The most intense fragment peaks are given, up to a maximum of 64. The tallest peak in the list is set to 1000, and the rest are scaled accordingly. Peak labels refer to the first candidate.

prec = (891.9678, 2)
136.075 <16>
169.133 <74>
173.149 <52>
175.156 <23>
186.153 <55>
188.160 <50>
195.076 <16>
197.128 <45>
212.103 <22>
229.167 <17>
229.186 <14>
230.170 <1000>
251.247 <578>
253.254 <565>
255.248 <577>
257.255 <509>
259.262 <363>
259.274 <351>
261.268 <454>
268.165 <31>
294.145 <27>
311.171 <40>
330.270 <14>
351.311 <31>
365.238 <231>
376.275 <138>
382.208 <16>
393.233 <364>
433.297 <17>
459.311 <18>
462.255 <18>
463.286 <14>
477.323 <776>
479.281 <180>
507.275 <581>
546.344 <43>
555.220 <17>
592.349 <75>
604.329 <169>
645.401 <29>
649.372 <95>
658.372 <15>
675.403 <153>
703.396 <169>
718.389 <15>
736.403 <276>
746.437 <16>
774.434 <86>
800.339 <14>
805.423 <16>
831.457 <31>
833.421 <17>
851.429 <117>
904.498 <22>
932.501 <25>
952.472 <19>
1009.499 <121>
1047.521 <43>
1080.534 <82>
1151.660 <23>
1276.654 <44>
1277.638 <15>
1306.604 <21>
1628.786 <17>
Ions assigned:
intact tag: 230.170
y(2)+: 477.323
b(2)+: 507.275
b(1)+: 393.233
y(5)+: 736.403
a(1)+: 365.238
a(2)+: 479.281
b(4)+: 703.396
b(3)+: 604.329
a(4)+: 675.403
y(1)+: 376.275
y(8)+: 1009.499
y(6)+: 851.429
y(4)+: 649.372
b(5)+: 774.434
y(9)+: 1080.534
y(3)+: 592.349
internal PV-CO: 169.133
internal PV: 197.128
y(11)+: 1276.654
b(8)+: 1047.521
internal NPV: 311.171
internal PVA: 268.165
b(6)+: 831.457
b(7)+: 932.501
internal NP: 212.103
b(11)+: 1306.604
y(7)+: 952.472
y(2)-H2O+: 459.311
y(6)-H2O+: 833.421
internal NPVA: 382.208
Y immonium: 136.075
a(5)+: 746.437
y(5)-H2O+: 718.389
ID: (+229.16)-YNPVAGTN(+0.98)SGN(+0.98)TK(+229.16)
Conf.: 0.99
Competing matches: -
Modifications: a TMT 6/10/11-plex tag on the N-terminus, deamidation on N8, deamidation on N11 and a TMT 6/10/11-plex tag on K13
Formula: C71[13C]8H125N17[15N]2O27
Monoisotopic mass: 1781.9201 Da
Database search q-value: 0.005
Protein: Hemicentin (MGAL_10B047027, A0A8B6FU41)
Protein's organism: Mytilus galloprovincialis
Measured neutral mass: 1781.921 Da

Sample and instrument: Biological source: Mytilus galloprovincialis. Experimental condition: material: oocytes; multiplexed conditions: seawater control, DMSO 1.5 M, ethylene glycol 1.5 M, each cryoprotectant with flash freezing or monitored slow freezing; fraction: 3. Digested with trypsin. Source instrument: LTQ Orbitrap Elite.